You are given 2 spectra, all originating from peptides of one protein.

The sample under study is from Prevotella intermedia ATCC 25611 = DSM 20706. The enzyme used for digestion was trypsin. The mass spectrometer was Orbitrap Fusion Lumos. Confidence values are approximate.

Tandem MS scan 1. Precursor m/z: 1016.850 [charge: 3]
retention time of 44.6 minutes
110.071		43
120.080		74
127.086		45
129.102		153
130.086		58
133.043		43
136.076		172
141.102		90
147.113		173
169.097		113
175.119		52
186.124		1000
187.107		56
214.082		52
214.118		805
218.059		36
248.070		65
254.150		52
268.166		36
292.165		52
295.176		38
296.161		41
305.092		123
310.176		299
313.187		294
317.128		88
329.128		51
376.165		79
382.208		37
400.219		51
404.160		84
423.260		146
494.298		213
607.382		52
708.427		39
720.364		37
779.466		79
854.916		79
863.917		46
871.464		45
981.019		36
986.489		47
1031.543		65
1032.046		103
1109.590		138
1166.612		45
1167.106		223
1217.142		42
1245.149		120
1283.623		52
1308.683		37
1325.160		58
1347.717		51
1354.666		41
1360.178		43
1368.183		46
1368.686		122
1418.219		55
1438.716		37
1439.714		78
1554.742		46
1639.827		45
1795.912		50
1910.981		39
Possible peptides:
1. NVVSC[+57.0215]GVN[+0.9840]GVTTELNRPINEDATIALYK, probability 0.98
Peaks accounted for: {"y1-H2O": 129.10, "y1-NH3": 130.09, "imm(C(cam))": 133.04, "imm(Y)": 136.08, "y1": 147.11, "internal VS-H2O": 169.10, "a2": 186.12, "internal VS": 187.11, "b2": 214.12, "internal C[+57.0215]G": 218.06, "internal SC[+57.0215]": 248.07, "y2-H2O": 292.17, "b3-H2O": 295.18, "b3-NH3": 296.16, "internal SC[+57.0215]G": 305.09, "y2": 310.18, "b3": 313.19, "internal C[+57.0215]GV": 317.13, "b4-H2O": 382.21, "b4": 400.22, "internal VSC[+57.0215]G": 404.16, "y3": 423.26, "y4": 494.30, "y5": 607.38, "y6": 708.43, "y7": 779.47, "y17++": 981.02, "y18++": 1031.54, "y18++ isotope": 1032.05, "y20++": 1109.59, "y21++": 1167.11, "y23++": 1245.15, "y24++": 1325.16, "y12": 1347.72, "y25-NH3++": 1360.18, "y25++": 1368.69, "y26++": 1418.22}

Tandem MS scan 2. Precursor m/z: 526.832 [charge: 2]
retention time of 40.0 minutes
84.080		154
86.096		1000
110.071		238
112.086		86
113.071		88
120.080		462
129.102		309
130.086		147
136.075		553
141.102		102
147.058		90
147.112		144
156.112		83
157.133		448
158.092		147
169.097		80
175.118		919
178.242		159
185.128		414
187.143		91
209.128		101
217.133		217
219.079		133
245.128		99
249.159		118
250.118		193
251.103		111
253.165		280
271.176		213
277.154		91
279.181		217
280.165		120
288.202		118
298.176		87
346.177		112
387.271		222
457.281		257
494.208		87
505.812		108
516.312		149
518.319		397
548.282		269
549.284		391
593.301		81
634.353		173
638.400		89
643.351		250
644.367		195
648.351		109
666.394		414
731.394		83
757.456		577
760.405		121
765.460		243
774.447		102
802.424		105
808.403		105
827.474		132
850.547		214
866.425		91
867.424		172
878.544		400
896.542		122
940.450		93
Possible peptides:
1. [+26.0157]-LRLQEVLR, probability 0.85
Peaks accounted for: {"imm(L/I)": 86.10, "imm(R-NH3)": 112.09, "y1-NH3": 158.09, "y1": 175.12, "y2-NH3": 271.18, "b2-NH3": 279.18, "y2": 288.20, "y3": 387.27, "y7++": 457.28, "y4": 516.31, "prec-NH3++": 518.32, "a5": 638.40, "y5": 644.37, "b5": 666.39, "y6": 757.46, "b6": 765.46, "a7": 850.55, "b7": 878.54}

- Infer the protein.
  Threonine--tRNA ligase (thrS, A0A0S3UHV0).

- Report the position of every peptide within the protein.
  NVVSCGVNGVTTELNRPINEDATIALYK (34-61), LRLQEVLR (277-284).

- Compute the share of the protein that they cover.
  Covered: 36 of 649 residues = 6%.